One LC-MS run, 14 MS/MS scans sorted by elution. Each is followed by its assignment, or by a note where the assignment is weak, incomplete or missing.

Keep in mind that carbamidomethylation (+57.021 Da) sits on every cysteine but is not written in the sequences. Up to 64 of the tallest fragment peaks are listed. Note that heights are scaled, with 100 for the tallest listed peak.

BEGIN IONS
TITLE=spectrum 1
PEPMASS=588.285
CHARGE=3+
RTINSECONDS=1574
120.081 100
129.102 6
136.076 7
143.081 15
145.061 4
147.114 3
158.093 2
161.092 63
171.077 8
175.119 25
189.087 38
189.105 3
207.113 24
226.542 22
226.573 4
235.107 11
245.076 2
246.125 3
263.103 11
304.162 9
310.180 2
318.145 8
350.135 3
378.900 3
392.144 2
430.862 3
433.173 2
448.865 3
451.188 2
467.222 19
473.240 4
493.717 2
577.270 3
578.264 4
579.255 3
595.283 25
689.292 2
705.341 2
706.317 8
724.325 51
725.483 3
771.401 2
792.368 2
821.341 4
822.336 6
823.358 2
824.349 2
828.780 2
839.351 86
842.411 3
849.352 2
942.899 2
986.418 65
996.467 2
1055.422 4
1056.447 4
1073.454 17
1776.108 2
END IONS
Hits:
1) KGQGGYNSEANAIYYK (prob. 0.90)
Fragment assignments: 136.076 [imm Y], 129.102 [y1-H2O], 578.264 [y10-NH3 2+], 473.240 [y3], 147.114 [y1], 771.401 [y6], 792.368 [b8], 705.341 [b7], 310.180 [y2]
Apparently also in the isolation window: TSFDEQYER/2 at m/z 587.75, with 175.119 [y1], 189.087 [b2], 304.162 [y2], 451.188 [b4], 595.283 [y4], 724.325 [y5], 1073.454 [y8]

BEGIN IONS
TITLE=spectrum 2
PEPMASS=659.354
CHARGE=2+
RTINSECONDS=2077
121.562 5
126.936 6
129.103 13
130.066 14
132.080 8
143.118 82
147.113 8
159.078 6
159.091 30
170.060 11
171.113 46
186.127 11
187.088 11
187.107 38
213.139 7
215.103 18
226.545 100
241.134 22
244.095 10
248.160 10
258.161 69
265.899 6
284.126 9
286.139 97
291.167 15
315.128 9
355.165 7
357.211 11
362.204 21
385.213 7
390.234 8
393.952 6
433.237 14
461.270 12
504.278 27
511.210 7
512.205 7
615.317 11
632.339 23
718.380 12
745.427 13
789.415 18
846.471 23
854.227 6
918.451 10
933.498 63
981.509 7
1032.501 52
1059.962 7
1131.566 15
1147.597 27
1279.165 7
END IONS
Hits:
1) AVDVSTLQAANTK (prob. 0.99)
Fragment assignments: 286.139 [b3], 143.118 [a2], 933.498 [y9], 171.113 [b2], 187.107 [internal VS], 1147.597 [y11], 504.278 [y5], 632.339 [y6], 846.471 [y8], 362.204 [y3], 215.103 [internal VD], 433.237 [y4], 745.427 [y7], 129.103 [y1-H2O], 357.211 [a4], 615.317 [y6-NH3], 248.160 [y2], 147.113 [y1], 385.213 [b4]

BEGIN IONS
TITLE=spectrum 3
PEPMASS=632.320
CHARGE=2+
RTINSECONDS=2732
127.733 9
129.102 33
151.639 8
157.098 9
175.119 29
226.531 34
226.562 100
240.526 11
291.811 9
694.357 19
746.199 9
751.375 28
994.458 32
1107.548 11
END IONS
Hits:
1) GVLNEGGLYGER (prob. 0.90)
Fragment assignments: 129.102 [a2], 994.458 [y9], 175.119 [y1], 751.375 [y7], 694.357 [y6], 1107.548 [y10], 157.098 [b2]

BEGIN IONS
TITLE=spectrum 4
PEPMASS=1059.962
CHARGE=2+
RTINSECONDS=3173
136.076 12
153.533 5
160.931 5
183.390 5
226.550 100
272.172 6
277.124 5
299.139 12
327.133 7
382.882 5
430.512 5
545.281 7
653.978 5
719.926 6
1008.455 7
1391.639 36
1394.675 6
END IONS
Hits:
1) YYASDQPTANYQGDWSPR (prob. 0.90)
Fragment assignments: 1391.639 [y12], 136.076 [imm Y], 299.139 [a2], 327.133 [b2], 545.281 [y4], 1008.455 [y8], 272.172 [y2]

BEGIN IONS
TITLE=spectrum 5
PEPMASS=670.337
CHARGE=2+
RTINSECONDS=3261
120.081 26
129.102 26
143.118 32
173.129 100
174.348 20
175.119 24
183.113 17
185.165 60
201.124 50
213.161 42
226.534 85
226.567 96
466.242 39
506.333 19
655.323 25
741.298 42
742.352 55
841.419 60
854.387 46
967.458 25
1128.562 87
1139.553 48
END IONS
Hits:
1) TVATILCDGAYR (prob. 0.99)
Fragment assignments: 173.129 [a2], 201.124 [b2], 1139.553 [y10], 854.387 [y7], 741.298 [y6], 466.242 [y4], 967.458 [y8], 175.119 [y1], 183.113 [b2-H2O]

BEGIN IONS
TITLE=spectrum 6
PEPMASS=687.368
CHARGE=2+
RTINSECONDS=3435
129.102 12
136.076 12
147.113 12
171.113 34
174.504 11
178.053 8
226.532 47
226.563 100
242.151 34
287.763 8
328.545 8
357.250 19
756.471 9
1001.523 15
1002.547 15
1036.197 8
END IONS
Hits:
1) VAAMGGMSAQIPIK (prob. 0.90)
Fragment assignments: 242.151 [b3], 171.113 [b2], 357.250 [y3], 129.102 [y1-H2O], 147.113 [y1]

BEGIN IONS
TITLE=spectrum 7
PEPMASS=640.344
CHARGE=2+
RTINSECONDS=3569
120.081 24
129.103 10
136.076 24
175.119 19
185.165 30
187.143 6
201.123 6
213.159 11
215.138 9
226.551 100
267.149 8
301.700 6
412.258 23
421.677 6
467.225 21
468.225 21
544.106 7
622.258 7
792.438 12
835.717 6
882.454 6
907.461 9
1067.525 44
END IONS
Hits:
1) VISGMTQGIFAR (prob. 0.90)
Fragment assignments: 1067.525 [y10], 185.165 [a2], 120.081 [imm F], 175.119 [y1], 792.438 [y7], 213.159 [b2]

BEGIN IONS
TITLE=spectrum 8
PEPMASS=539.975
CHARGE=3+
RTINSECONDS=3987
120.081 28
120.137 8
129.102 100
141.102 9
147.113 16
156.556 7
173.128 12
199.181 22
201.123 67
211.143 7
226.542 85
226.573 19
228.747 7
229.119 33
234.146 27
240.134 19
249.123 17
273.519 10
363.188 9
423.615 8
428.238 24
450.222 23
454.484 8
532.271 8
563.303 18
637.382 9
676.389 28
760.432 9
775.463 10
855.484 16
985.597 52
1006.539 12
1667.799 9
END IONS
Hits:
1) VEFEKPLVLLSESK (prob. 0.99)
Fragment assignments: 129.102 [y1-H2O], 201.123 [a2], 985.597 [y9], 229.119 [b2], 120.081 [imm F], 676.389 [y6], 234.146 [y2], 450.222 [y4], 563.303 [y5], 147.113 [y1], 775.463 [y7], 363.188 [y3], 211.143 [internal PL]

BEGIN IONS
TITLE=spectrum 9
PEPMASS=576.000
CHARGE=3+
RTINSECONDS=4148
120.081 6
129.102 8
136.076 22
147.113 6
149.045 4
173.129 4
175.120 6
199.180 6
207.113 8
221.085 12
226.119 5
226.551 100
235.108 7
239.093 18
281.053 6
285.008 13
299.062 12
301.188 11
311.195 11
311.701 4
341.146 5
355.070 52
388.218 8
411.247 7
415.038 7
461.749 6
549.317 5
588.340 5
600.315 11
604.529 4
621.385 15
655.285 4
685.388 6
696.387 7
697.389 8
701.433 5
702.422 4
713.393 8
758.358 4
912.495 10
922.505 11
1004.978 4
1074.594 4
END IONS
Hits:
1) QRIDSIQALLTVSPGK (prob. 0.90)
Fragment assignments: 301.188 [y3], 600.315 [b5], 912.495 [b8], 129.102 [y1-H2O], 713.393 [b6], 388.218 [y4], 147.113 [y1], 588.340 [y6], 701.433 [y7]

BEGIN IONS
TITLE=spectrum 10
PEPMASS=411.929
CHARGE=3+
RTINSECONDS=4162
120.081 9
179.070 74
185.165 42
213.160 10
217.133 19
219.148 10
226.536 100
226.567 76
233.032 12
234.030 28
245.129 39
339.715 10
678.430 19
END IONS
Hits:
1) LVPFVPALHLK (prob. 0.60)
Fragment assignments: 185.165 [a2], 678.430 [y6], 213.160 [b2], 339.715 [y6 2+], 120.081 [imm F]

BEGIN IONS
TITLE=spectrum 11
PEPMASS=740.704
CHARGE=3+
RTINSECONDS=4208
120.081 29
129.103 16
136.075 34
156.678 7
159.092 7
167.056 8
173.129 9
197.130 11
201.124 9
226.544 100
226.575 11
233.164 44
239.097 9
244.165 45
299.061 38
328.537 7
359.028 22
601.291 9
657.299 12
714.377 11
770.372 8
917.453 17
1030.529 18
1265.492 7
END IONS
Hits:
1) FIYGAHIDIPSYEINQDPK (prob. 0.90)
Fragment assignments: 244.165 [y2], 233.164 [a2], 136.075 [imm Y], 120.081 [imm F], 1030.529 [b9], 917.453 [b8], 129.103 [y1-H2O], 714.377 [y6], 601.291 [y5]

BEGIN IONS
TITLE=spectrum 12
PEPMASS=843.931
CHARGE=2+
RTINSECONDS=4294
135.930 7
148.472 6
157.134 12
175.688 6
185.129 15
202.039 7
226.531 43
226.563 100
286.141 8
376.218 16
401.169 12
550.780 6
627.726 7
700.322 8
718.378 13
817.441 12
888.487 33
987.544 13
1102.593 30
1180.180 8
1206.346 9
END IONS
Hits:
1) LADDGLDVAVNDITQK (prob. 0.90)
Fragment assignments: 888.487 [y8], 1102.593 [y10], 376.218 [y3], 185.129 [b2], 718.378 [y6], 987.544 [y9], 157.134 [a2], 817.441 [y7], 401.169 [internal DDGL], 286.141 [internal DGL], 700.322 [b7]

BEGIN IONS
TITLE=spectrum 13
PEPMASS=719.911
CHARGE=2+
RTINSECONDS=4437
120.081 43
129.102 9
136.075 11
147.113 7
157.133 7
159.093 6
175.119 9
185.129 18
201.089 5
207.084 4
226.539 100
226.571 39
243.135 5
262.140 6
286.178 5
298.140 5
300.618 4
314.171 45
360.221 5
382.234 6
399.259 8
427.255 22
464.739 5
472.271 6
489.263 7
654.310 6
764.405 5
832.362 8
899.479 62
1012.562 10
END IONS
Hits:
1) IAELIPAELENVK (prob. 0.99)
Fragment assignments: 899.479 [y8], 314.171 [b3], 427.255 [b4], 185.129 [b2], 1012.562 [y9], 129.102 [y1-H2O], 399.259 [a4], 157.133 [a2], 489.263 [y4], 147.113 [y1], 654.310 [internal PAELEN], 298.140 [internal PAE], 286.178 [a3], 360.221 [y3]

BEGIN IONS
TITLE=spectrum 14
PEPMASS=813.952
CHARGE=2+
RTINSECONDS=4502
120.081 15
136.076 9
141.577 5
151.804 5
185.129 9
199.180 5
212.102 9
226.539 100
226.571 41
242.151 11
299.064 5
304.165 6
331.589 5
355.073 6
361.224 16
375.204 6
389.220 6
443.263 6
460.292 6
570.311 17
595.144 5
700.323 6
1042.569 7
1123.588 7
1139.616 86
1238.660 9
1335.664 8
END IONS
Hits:
1) ALGFVPGEQGLLVNGR (prob. 0.90)
Fragment assignments: 1139.616 [y11], 570.311 [y11 2+], 361.224 [a4], 120.081 [imm F], 242.151 [b3], 185.129 [b2], 1042.569 [y10], 389.220 [b4], 304.165 [internal GFV]

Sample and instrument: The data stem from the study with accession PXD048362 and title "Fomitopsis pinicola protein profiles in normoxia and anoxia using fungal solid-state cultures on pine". The sample comes from Fomitopsis pinicola. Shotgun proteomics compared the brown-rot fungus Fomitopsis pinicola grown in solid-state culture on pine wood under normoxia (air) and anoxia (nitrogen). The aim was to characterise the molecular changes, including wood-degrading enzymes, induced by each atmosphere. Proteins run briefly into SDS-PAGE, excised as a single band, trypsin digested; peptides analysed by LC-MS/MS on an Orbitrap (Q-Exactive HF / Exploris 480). For digestion, trypsin was used. The instrument was Orbitrap Exploris 480.